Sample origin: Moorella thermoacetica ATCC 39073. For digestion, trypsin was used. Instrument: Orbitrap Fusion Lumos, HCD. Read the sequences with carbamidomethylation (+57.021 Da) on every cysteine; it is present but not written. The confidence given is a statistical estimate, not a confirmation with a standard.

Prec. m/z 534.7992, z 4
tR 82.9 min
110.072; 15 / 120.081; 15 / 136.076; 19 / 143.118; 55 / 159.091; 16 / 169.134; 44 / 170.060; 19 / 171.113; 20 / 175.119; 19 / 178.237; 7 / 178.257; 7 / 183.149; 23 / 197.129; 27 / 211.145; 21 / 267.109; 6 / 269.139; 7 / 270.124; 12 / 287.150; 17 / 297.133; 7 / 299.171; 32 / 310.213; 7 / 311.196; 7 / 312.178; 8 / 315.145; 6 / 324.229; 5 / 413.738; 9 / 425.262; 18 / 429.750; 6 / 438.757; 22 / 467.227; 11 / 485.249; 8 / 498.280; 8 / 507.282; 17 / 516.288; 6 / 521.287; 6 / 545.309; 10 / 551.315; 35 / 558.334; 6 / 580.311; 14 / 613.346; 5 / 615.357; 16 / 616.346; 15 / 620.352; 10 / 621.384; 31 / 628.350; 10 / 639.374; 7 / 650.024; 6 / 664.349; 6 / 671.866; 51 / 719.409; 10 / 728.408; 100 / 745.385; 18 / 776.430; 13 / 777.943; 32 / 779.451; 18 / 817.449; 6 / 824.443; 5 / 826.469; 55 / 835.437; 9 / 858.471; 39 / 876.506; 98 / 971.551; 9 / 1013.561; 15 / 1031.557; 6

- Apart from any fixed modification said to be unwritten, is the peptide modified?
  None to report.

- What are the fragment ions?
  110.072 [immonium H]; 143.118 [a(2)]; 159.091 [immonium W]; 169.134 [internal PV-CO]; 171.113 [b(2)]; 175.119 [y(1)]; 197.129 [internal PV]; 267.109 [internal EH]; 287.150 [internal QW-CO]; 299.171 [b(3)]; 310.213 [internal PVL]; 311.196 [y(5) 2+]; 312.178 [y(2)]; 315.145 [internal QW]; 425.262 [y(3)]; 429.750 [y(8)-H2O 2+]; 438.757 [y(8) 2+]; 467.227 [internal SLEH]; 485.249 [b(4)]; 498.280 [y(9)-H2O 2+]; 507.282 [y(9) 2+]; 551.315 [y(15) 3+]; 613.346 [y(16) 3+]; 621.384 [y(5)]; 628.350 [y(11) 2+]; 639.374 [internal PVLSLE]; 664.349 [b(6)-NH3]; 671.866 [y(12) 2+]; 719.409 [y(13)-H2O 2+]; 728.408 [y(13) 2+]; 777.943 [y(14) 2+]; 779.451 [y(7)]; 826.469 [y(15) 2+]; 876.506 [y(8)]; 1013.561 [y(9)]; 1031.557 [y(18)-NH3 2+]

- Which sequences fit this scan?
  {"GLQWPVLSLEHPGTPVLHR": "firm, 99%"}

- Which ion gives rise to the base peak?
  The ion observed at m/z 728.408 is y(13) 2+. It represents the last 13 residues (LSLEHPGTPVLHR), charge 2+.

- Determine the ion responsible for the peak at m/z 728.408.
  Ion y(13) 2+ is the peak at m/z 728.408: the last 13 residues (LSLEHPGTPVLHR), charge 2+.